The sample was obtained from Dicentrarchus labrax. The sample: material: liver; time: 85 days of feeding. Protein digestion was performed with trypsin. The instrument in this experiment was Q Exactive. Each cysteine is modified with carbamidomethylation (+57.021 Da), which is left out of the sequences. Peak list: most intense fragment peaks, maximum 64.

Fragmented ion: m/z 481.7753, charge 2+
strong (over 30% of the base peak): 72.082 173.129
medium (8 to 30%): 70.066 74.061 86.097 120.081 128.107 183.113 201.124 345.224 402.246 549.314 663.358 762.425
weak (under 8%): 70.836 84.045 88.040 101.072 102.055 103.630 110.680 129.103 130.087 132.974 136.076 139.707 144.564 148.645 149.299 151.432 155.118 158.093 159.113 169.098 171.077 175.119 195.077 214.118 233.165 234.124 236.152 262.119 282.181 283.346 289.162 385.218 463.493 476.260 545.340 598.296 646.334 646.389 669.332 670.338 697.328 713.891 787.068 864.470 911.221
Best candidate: VTVNFINR
Reliability: 99%
Modified residues: none; Elemental formula: C43H71N13O12; Monoisotopic mass: 961.5345 Da; Mass error: +1.6 ppm; Intensity explained: 67%; From protein: 2Fe-2S ferredoxin-type domain-containing protein (LOC127378489, A0A8P4KD00); Protein positions: 50-57; Taxon: Dicentrarchus labrax; Neutral mass: 961.536 Da; Order not fixed by the main ion series: V1-T2
Marked peaks: 72.082 immonium V; 74.061 immonium T; 86.097 immonium L/I; 120.081 immonium F; 158.093 y1-NH3+; 173.129 a2+; 175.119 y1+; 183.113 b2-H2O+; 201.124 b2+; 214.118 int(VN); 234.124 int(NF-CO); 262.119 int(NF); 282.181 b3-H2O+; 289.162 y2+; 385.218 y3-NH3+; 402.246 y3+; 549.314 y4+; 646.334 y5-NH3+; 663.358 y5+; 762.425 y6+